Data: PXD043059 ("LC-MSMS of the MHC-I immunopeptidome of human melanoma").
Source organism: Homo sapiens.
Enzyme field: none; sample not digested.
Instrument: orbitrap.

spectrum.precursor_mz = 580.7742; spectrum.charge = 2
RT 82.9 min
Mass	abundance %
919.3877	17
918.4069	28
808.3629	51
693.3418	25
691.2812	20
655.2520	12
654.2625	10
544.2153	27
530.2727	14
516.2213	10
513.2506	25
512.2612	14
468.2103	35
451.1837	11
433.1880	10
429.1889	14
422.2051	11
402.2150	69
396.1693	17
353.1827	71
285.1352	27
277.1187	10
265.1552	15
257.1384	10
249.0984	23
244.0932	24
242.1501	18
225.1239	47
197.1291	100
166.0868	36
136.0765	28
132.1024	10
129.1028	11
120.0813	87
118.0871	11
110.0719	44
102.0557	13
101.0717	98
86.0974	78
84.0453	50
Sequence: [Gln->pyro-Glu]-QLQDYQHFV
Assignment confidence: 0.99
Modified residues: cyclisation to pyroglutamate on the N-terminus; Formula: C54H73N13O16; Monoisotopic mass: 1159.5298 Da; Precursor error: +3.5 ppm; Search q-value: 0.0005; Precursor neutral mass: 1159.534 Da; Order not shown by the fragments: Q1-L2
Fragment ions:
118.0871 → y1
265.1552 → y2
402.2150 → y3
530.2727 → y4
693.3418 → y5
808.3629 → y6
225.1239 → b2
353.1827 → b3
468.2103 → b4
512.2612 → y4-H2O
513.2506 → y4-NH3
396.1693 → y6-NH3++
918.4069 → y7-H2O
919.3877 → y7-NH3
451.1837 → b4-NH3
84.0453 → a1
197.1291 → a2
242.1501 → int(LQ)
244.0932 → int(QD)
257.1384 → int(HF-CO)
285.1352 → int(HF)
429.1889 → int(YQH)
544.2153 → int(DYQH)
86.0974 → imm L/I
101.0717 → imm Q
110.0719 → imm H
120.0813 → imm F
136.0765 → imm Y